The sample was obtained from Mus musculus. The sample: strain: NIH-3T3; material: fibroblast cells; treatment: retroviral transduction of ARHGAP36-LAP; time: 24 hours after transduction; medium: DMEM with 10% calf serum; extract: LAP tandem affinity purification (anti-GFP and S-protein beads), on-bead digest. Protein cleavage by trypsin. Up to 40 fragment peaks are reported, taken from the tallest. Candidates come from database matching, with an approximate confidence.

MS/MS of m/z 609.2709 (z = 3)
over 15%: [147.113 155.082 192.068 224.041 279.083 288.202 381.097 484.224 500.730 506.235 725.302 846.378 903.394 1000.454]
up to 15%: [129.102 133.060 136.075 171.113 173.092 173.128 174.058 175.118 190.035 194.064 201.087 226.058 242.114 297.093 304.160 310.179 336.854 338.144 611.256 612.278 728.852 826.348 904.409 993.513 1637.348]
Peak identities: 500.73 [y8²⁺] | 1000.45 [y8] | 903.39 [y7] | 484.22 [y3] | 725.30 [b6] | 147.11 [y1] | 846.38 [y6] | 338.14 [b3] | 129.10 [y1-H2O] | 612.28 [y4] | 136.08 [imm(Y)] | 173.09 [a2] | 826.35 [b7] | 242.11 [int(PGS)] | 611.26 [b5] | 310.18 [y2] | 201.09 [b2]
Peptide: AEHC[Propionamide]VNTPGSFQC[Propionamide]YK
How sure: 0.99
Molecular formula: C78H116N22O25S2; Calculated mass: 1824.7923 Da; Explained intensity: 40%; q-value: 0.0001; From protein: Fibulin-2 (Fbln2, P37889); Residues: 770-784; Residues the ladder does not order: A1-E2, C4-V5, S10-F11